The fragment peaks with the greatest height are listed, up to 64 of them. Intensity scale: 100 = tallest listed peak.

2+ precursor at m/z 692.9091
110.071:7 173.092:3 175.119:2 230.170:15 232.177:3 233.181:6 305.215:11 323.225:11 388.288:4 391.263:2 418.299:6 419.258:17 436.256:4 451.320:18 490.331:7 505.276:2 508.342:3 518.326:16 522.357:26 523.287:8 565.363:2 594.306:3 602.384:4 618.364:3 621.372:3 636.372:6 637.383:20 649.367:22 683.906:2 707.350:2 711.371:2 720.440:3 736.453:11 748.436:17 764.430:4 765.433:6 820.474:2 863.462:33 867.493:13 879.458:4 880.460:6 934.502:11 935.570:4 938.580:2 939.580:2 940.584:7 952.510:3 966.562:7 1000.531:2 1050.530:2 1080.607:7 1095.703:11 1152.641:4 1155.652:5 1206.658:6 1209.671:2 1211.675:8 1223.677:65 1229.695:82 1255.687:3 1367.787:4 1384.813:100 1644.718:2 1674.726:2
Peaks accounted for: 451.320 is y1 +K[+304.2071], 522.357 is y2 +A, 637.383 is y3 +D, 736.453 is y4 +V, 867.493 is y5 +M, 966.562 is y6 +V, 419.258 is b1 +[+304.2071]-N, 518.326 is b2 +V, 649.367 is b3 +M, 748.436 is b4 +V, 863.462 is b5 +D, 934.502 is b6 +A, 391.263 is a1, 490.331 is a2, 621.372 is a3, 720.440 is a4, 683.906 is precursor-18^2+, 1384.813 is precursor, 305.215 is cleaved tag
Match: [+304.2071]-NVMVDAK[+304.2071]
Conf.: very high, 99%
Modifications: a TMTpro tag on the N-terminus and a TMTpro tag on K7
Elemental formula: C48[13C]14H107N11[15N]4O17S
Precursor error: -0.3 ppm
Backbone bonds with an ion: 6 of 6
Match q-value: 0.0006
Observed mass: 1383.804 Da
Peptide ends: one end was not made by the enzyme
Residues whose order the peaks leave open: none

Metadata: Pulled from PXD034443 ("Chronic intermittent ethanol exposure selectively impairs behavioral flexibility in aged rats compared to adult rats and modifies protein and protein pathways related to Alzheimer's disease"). organism=Rattus norvegicus. Sample details: material: hippocampus; time: young adult (8 weeks old at start); tmt mix: ethanol gavage and water gavage rats; fraction: 5. Enzyme: trypsin. Instrument | Q Exactive HF.